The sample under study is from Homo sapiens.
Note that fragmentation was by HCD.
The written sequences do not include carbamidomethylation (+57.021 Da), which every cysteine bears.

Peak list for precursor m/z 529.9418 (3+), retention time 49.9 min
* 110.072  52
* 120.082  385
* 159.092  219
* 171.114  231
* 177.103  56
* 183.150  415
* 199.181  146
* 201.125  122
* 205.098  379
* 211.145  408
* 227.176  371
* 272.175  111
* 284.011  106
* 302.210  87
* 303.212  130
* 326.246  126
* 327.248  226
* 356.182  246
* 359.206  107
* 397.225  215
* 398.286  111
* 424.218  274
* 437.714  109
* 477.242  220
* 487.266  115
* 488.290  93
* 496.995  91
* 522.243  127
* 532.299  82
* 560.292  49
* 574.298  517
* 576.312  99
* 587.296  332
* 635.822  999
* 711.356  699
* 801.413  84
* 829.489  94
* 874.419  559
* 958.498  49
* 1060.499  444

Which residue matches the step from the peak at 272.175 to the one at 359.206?
The gap amounts to 87.031; the matching residue is serine (S) at residue mass 87.032.

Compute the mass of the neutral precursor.
From (m/z − 1.00728) × 3 we get 1586.804 Da.

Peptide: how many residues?
Number of residues: 13.

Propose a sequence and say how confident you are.
FGIPLWYHSQSPR [confident, 99%]

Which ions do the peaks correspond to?
y10^2 (635.82), y6 (711.36), y7 (874.42), y5 (574.30), y8 (1060.50), internal IP-28 (183.15), internal IP (211.15), imm F (120.08), b2 (205.10), y9^2 (587.30), y10^3 (424.22), y6^2 (356.18), internal GI (171.11), imm W (159.09), b4-18 (397.23), y8-17^2 (522.24), y4 (487.27), y2 (272.18), y7^2 (437.71), y3 (359.21), a2 (177.10), imm H (110.07), internal PLWY (560.29)